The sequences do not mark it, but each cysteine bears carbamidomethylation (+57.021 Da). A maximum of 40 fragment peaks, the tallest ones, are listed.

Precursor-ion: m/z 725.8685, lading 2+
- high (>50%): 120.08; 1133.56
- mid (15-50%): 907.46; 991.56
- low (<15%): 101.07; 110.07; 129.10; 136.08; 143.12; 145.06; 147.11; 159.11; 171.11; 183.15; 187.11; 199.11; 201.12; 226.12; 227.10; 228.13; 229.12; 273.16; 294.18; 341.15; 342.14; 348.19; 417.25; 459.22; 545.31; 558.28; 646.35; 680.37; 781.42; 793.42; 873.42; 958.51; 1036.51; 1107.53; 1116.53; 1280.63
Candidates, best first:
  GLFPENFTQRLE: very strong, 99%
PTMs: none
Calculated mass: 1449.7252 Da
Error: -1.9 ppm
Explained intensity: 68%
Bonds covered: 8 of 11
Measured neutral mass: 1449.722 Da
Peak identities: y9 = 1133.56 | immonium F = 120.08 | y7 = 907.46 | y8 = 1036.51 | PE internal = 227.10 | a2 = 143.12 | y10 = 1280.63 | PE-CO internal = 199.11 | b2 = 171.11 | y6 = 793.42 | y9-NH3 = 1116.53 | y5 = 646.35 | immonium Q = 101.07 | PEN internal = 341.15 | y3 = 417.25 | y9-H2O++ = 558.28 | y4 = 545.31

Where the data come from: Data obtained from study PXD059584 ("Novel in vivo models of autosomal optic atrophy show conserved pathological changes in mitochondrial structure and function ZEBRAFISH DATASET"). The sample is from Danio rerio. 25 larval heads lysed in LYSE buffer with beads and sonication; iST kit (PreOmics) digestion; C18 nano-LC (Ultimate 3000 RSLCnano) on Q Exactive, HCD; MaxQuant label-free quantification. Sample details: material: larval heads. Protein cleavage by trypsin. Source instrument: Q Exactive. The software merged each recognised isotope cluster into one peak at charge 1.